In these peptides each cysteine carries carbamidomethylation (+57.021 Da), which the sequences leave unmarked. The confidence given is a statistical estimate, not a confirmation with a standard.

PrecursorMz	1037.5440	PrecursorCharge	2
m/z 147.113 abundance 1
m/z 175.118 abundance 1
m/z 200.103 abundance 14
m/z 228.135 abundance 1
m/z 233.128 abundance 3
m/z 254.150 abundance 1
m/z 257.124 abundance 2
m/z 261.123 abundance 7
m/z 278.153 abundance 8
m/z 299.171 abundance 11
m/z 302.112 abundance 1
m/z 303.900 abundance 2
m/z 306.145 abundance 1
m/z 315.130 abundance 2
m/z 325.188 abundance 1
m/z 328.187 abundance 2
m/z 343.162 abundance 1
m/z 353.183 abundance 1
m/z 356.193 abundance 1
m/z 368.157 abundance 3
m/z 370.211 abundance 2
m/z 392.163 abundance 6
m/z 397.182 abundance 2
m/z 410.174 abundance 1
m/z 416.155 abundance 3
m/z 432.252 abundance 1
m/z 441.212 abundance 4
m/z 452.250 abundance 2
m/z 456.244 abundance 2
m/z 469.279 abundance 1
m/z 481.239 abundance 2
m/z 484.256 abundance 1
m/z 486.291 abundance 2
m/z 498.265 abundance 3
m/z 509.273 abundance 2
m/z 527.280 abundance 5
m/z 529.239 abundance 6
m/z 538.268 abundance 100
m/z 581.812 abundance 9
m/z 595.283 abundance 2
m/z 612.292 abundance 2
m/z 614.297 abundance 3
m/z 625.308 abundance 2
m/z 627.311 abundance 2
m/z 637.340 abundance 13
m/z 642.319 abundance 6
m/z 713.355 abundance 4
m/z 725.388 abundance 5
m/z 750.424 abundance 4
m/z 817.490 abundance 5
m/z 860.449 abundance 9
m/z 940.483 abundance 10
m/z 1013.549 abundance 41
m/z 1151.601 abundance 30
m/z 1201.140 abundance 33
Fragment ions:
y1	147.11
y2	278.15
y3	441.21
y4	538.27
y5	637.34
y6	750.42
b2	200.10
b3	299.17
b5	527.28
b6	713.36
b8	940.48
y2-17	261.12
b5-18	509.27
int. QV	228.14
int. QQ	257.12
int. DW	302.11
int. VLD	328.19
int. NLQ	356.19
int. LQQ	370.21
int. PYM	392.16
int. DWN	416.16
int. QVLD	456.24
int. QQLV	469.28
int. LQQQ	498.27
int. LDWN	529.24
Proposed sequence: AQVLDWNLQQQLVPYMK
Reliability: near certain
Modified residues: none | Calculated monoisotopic mass: 2073.0717 Da | Precursor mass error: +0.8 ppm | Explained intensity: 54% | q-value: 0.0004 | Protein match: inositol-3-phosphate synthase (PPAR00522_LOCUS19933, A0A7S0VHK9) | Measured neutral mass: 2073.073 Da | Residues whose order the peaks leave open: A1-Q2, L4-D5, N7-L8

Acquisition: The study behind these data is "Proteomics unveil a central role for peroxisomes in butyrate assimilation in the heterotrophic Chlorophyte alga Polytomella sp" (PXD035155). Taxon: Polytomella sp. SAG 198.80. Sample details: strain: SAG 198.80; material: cells; medium: HAP medium with acetate (1 gC/L); time: exponential growth phase. The proteins had been digested by trypsin. The peptides were measured on Q Exactive HF.